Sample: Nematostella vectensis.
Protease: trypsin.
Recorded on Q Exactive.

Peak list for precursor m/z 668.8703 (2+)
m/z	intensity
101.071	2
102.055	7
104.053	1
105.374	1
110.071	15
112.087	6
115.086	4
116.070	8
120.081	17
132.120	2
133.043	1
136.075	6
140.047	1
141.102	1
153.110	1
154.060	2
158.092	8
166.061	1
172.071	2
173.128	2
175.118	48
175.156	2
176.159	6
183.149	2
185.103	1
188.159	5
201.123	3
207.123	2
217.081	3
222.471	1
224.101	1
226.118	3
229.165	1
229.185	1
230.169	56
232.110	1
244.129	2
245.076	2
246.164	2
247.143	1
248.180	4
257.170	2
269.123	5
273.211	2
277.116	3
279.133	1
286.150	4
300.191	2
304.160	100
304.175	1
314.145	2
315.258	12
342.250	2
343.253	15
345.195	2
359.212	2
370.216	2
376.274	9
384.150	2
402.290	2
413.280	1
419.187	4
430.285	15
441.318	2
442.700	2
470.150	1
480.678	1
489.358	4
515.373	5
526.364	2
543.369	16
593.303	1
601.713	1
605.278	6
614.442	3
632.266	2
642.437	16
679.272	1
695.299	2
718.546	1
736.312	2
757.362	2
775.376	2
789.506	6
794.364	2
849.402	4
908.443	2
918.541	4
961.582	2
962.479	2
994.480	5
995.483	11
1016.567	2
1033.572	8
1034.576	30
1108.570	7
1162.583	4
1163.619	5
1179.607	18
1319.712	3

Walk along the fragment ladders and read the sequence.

With m/z 668.8703 and charge 2+, the precursor has a neutral mass of 1335.726 Da.

With water plus a proton (19.018) as the starting point, the y ladder from the C-terminus reads:
y1 175.118: +156.100 = R
y2 304.160: +129.042 = E
y3 419.187: +115.027 = D
y5 695.299: +276.112 = a mass that would fit E + F
y6 794.364: +99.065 = V
y8 994.480: +200.116 = a mass that would fit L/I + S, or T + V
Step from the final y ion to the whole peptide (MH+): 342.25 = L/I with the terminal +229.16

Reading from the N-terminal end, the b series starts at a proton (1.007):
b1 343.253: +342.246 = L/I with the terminal +229.16
b2 430.285: +87.032 = S
b3 543.369: +113.084 = L/I
b4 642.437: +99.068 = V
b5 789.506: +147.069 = F
b6 918.541: +129.035 = E
b7 1033.572: +115.031 = D
Last b ion to MH+ minus water: 285.15 = a mass that would fit E + R, or V + W

The peptide in the match is [+229.1629]-LSLVFEDER, at 1335.724 Da by calculation. Telling L from I takes more than these masses.

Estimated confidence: 99%
Labelled peaks: 175.12 (y1) | 304.16 (y2) | 419.19 (y3) | 695.30 (y5) | 794.36 (y6) | 994.48 (y8) | 343.25 (b1) | 430.29 (b2) | 543.37 (b3) | 642.44 (b4) | 789.51 (b5) | 918.54 (b6) | 1033.57 (b7) | 158.09 (y1-NH3) | 286.15 (y2-H2O) | 315.26 (a1) | 402.29 (a2) | 515.37 (a3) | 614.44 (a4) | 173.13 (internal SL-CO) | 201.12 (internal SL) | 217.08 (internal ED-CO) | 245.08 (internal ED) | 247.14 (internal VF) | 277.12 (internal FE) | 300.19 (internal SLV) | 102.06 (imm. E) | 112.09 (imm. R-NH3) | 120.08 (imm. F) | 230.17 (tag ion)